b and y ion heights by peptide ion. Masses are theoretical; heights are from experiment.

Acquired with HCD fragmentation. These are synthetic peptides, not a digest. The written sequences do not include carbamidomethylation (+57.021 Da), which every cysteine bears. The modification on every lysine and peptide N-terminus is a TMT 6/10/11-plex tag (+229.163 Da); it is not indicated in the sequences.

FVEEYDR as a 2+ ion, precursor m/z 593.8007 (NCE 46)
{175.119, 100} <y1>
{290.146, 7} <y2>
{377.239, 47} <b1>
{453.209, 18} <y3>
{476.307, 30} <b2>
{582.252, 13} <y4>
{605.350, 41} <b3>
{711.294, 5} <y5>
{734.392, 18} <b4>
{810.363, 6} <y6>

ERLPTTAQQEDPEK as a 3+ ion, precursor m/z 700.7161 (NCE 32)
{258.161, 2} <b2++>
{301.689, 14} <y3++>
{314.703, 1} <b3++>
{359.203, 3} <y4++>
{376.276, 13} <y1>
{413.753, 1} <b5++>
{464.277, 3} <b6++>
{499.795, 6} <b7++>
{505.318, 5} <y2>
{515.314, 2} <b2>
{563.825, 18} <b8++>
{602.371, 81} <y3>
{627.854, 20} <b9++>
{692.375, 22} <b10++>
{717.398, 13} <y4>
{749.889, 100} <b11++>
{846.441, 8} <y5>
{862.936, 3} <b13++>
{871.468, 1} <y13++>
{927.546, 1} <b6>
{974.499, 4} <y6>
{998.583, 3} <b7>
{1126.642, 3} <b8>
{1498.770, 3} <b11>

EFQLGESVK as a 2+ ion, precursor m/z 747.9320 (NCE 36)
{359.213, 20} <b1>
{376.276, 20} <y1>
{475.344, 6} <y2>
{506.281, 11} <b2>
{562.376, 14} <y3>
{634.340, 23} <b3>
{691.419, 4} <y4>
{747.424, 40} <b4>
{748.440, 100} <y5>
{804.445, 5} <b5>
{861.524, 13} <y6>
{933.488, 10} <b6>
{989.583, 5} <y7>
{1020.520, 7} <b7>
{1119.588, 4} <b8>
{1136.651, 10} <y8>

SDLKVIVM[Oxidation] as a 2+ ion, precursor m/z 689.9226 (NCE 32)
{166.053, 4} <y1>
{265.122, 4} <y2>
{317.202, 3} <b1>
{432.229, 16} <b2>
{451.789, 11} <b4++>
{501.323, 43} <b5++>
{545.313, 2} <b3>
{557.865, 100} <b6++>
{607.400, 78} <b7++>
{902.571, 1} <b4>
{947.616, 2} <y6>
{1001.640, 2} <b5>
{1114.724, 2} <b6>

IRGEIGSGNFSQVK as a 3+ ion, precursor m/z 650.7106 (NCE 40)
{250.181, 4} <b2++>
{343.213, 17} <b4++>
{343.254, 4} <b1>
{376.276, 100} <y1>
{399.755, 3} <b5++>
{428.266, 4} <b6++>
{471.782, 8} <b7++>
{475.344, 67} <y2>
{499.355, 5} <b2>
{500.293, 23} <b8++>
{548.303, 2} <y8++>
{556.377, 2} <b3>
{557.314, 70} <b9++>
{603.403, 28} <y3>
{630.849, 14} <b10++>
{674.365, 14} <b11++>
{685.419, 13} <b4>
{690.435, 51} <y4>
{738.394, 8} <b12++>
{798.503, 3} <b5>
{837.503, 11} <y5>
{855.525, 5} <b6>
{942.557, 5} <b7>
{999.578, 14} <b8>
{1008.568, 2} <y7>
{1095.600, 3} <y8>
{1113.621, 42} <b9>
{1260.690, 3} <b10>
{1347.722, 4} <b11>

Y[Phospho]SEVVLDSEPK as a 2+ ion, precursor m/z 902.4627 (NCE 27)
{376.276, 6} <y1>
{473.200, 9} <b1>
{473.328, 100} <y2>
{560.232, 4} <b2>
{602.371, 6} <y3>
{689.274, 11} <b3>
{689.403, 83} <y4>
{788.343, 20} <b4>
{804.430, 20} <y5>
{887.411, 30} <b5>
{917.514, 31} <y6>
{1000.495, 18} <b6>
{1016.583, 16} <y7>
{1115.522, 73} <b7>
{1331.597, 35} <b9>

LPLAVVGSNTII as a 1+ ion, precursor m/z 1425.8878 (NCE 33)
{343.254, 81} <b1>
{440.307, 8} <b2>
{553.391, 32} <b3>
{624.428, 87} <b4>
{703.398, 4} <y7>
{723.497, 100} <b5>
{802.467, 1} <y8>
{822.565, 67} <b6>
{879.586, 22} <b7>
{966.619, 16} <b8>
{1080.661, 17} <b9>
{1083.641, 10} <y11>
{1181.709, 20} <b10>
{1294.793, 13} <b11>

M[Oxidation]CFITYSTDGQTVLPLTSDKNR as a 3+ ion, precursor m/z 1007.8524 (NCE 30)
{175.119, 5} <y1>
{289.162, 1} <y2>
{323.714, 29} <y3++>
{377.206, 5} <b1>
{381.227, 1} <y4++>
{424.743, 2} <y5++>
{475.267, 3} <y6++>
{537.236, 2} <b2>
{580.335, 39} <y8++>
{636.877, 18} <y9++>
{646.420, 8} <y3>
{684.305, 5} <b3>
{686.411, 4} <y10++>
{736.935, 7} <y11++>
{761.447, 4} <y4>
{797.389, 20} <b4>
{800.965, 2} <y12++>
{829.475, 35} <y13++>
{848.479, 4} <y5>
{886.989, 4} <y14++>
{898.436, 16} <b5>
{937.513, 3} <y15++>
{949.526, 7} <y6>
{1061.500, 15} <b6>
{1062.560, 9} <y17++>
{1113.084, 8} <y18++>
{1148.532, 10} <b7>
{1159.663, 100} <y8>
{1169.626, 2} <y19++>
{1243.160, 3} <y20++>
{1249.579, 4} <b8>
{1272.747, 27} <y9>
{1323.176, 3} <y21++>
{1364.606, 13} <b9>
{1371.816, 10} <y10>
{1421.628, 4} <b10>
{1472.863, 5} <y11>
{1657.943, 2} <y13>

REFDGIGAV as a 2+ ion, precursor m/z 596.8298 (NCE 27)
{118.086, 10} <y1>
{189.123, 6} <y2>
{246.145, 5} <y3>
{386.271, 2} <b1>
{389.208, 99} <b4++>
{416.250, 5} <y5>
{417.719, 7} <b5++>
{474.261, 25} <b6++>
{502.772, 30} <b7++>
{515.314, 3} <b2>
{538.290, 100} <b8++>
{777.409, 15} <b4>
{834.431, 3} <b5>
{947.515, 9} <b6>
{1004.536, 5} <b7>
{1075.573, 5} <b8>

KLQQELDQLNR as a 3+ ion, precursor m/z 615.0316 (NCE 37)
{175.119, 39} <y1>
{289.162, 6} <y2>
{294.218, 22} <b1++>
{350.760, 19} <b2++>
{402.246, 6} <y3>
{414.789, 36} <b3++>
{478.818, 25} <b4++>
{530.305, 76} <y4>
{543.340, 55} <b5++>
{587.428, 9} <b1>
{599.882, 19} <b6++>
{645.331, 14} <y5>
{657.395, 100} <b7++>
{700.512, 3} <b2>
{721.424, 35} <b8++>
{758.416, 15} <y6>
{777.966, 5} <b9++>
{834.988, 14} <b10++>
{887.458, 11} <y7>
{956.629, 1} <b4>
{1015.517, 10} <y8>
{1085.672, 2} <b5>
{1143.575, 6} <y9>
{1256.659, 9} <y10>
{1313.783, 2} <b7>